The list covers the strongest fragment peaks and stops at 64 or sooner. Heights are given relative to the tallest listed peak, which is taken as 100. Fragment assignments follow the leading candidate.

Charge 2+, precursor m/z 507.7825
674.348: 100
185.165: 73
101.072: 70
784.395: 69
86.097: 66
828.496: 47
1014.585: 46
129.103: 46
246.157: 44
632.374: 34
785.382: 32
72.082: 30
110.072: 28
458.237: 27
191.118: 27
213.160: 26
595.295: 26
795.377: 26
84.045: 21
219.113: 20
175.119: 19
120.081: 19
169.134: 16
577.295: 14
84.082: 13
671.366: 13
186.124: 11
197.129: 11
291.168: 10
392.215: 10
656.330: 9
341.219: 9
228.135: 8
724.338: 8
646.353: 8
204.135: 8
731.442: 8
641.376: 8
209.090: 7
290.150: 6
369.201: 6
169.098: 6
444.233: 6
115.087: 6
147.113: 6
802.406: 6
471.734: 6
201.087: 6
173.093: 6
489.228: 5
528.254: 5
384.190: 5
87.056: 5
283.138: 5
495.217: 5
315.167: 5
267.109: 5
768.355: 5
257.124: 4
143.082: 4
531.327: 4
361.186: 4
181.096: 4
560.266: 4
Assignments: y7 = 674.348, a2 = 185.165, imm. Q = 101.072, y8-H2O = 784.395, imm. L/I = 86.097, y1-H2O = 129.103, y8-NH3 = 785.382, imm. V = 72.082, b2 = 213.160, imm. Q-NH3 = 84.045, y6 = 577.295, imm. K-NH3 = 84.082, y2-H2O = 186.124, y3 = 291.168, y4 = 392.215, b3 = 341.219, y2 = 204.135, y1 = 147.113, y8 = 802.406, y5-NH3 = 489.228, int PANT = 384.190, imm. N = 87.056, int PAN = 283.138, y6-NH3 = 560.266
Potential peptides: {"LVQPANTSGK": "very strong, 99%"}
Formula: C43H75N13O15
Precursor error: -0.1 ppm
Intensity explained: 54%
Bonds covered: 7 of 9
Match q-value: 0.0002
From protein: Disulfide bond formation protein D (bdbD2, A0ABY3Z9U1)

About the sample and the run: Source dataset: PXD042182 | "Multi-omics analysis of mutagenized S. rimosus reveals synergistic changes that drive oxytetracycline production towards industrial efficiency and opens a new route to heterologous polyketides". The sample is from Streptomyces rimosus subsp. rimosus. The sample: material: cells. The digest was prepared with trypsin. Spectra were acquired on Q Exactive HF. Fragments with a clear isotope pattern were recalculated as singly charged ions.